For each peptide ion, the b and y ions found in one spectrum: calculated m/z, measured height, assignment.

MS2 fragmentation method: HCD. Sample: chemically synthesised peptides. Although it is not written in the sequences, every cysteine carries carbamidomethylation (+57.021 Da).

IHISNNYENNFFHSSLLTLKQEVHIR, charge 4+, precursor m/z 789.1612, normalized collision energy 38
175.119	30 (y1);
251.150	100 (b2);
288.203	10 (y2);
364.234	25 (b3);
425.262	11 (y3);
451.266	4 (b4);
455.267	6 (y7 2+);
524.330	21 (y4);
543.254	4 (b9 2+);
565.309	4 (b5);
653.373	18 (y5);
679.352	10 (b6);
762.449	6 (y13 2+);
781.432	43 (y6);
830.978	6 (y14 2+);
909.526	24 (y7);
971.458	6 (b8);
1022.611	10 (y8);
1123.658	18 (y9);
1156.611	5 (y19 2+);
1199.544	4 (b10);
1236.742	11 (y10);
1436.858	6 (y12);
1523.890	8 (y13)

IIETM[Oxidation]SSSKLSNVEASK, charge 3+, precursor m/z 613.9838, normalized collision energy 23
147.113	1 (y1);
227.175	14 (b2);
305.182	1 (y3);
356.218	2 (b3);
434.225	1 (y4);
497.250	1 (b9 2+);
553.792	1 (b10 2+);
575.309	1 (y11 2+);
597.308	1 (b11 2+);
604.301	1 (b5);
618.825	2 (y12 2+);
647.336	1 (y6);
692.343	2 (y13 2+);
703.863	1 (b13 2+);
734.368	2 (y7);
742.867	12 (y14 2+);
768.385	1 (b14 2+);
807.388	100 (y15 2+);
847.419	1 (b16 2+);
863.930	15 (y16 2+)

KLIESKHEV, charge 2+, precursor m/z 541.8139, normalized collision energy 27
242.186	22 (b2);
355.270	26 (b3);
384.188	62 (y3);
477.766	23 (y8 2+);
483.274	84 (b8 2+);
699.440	49 (b6);
728.357	28 (y6);
841.441	100 (y7);
954.525	68 (y8)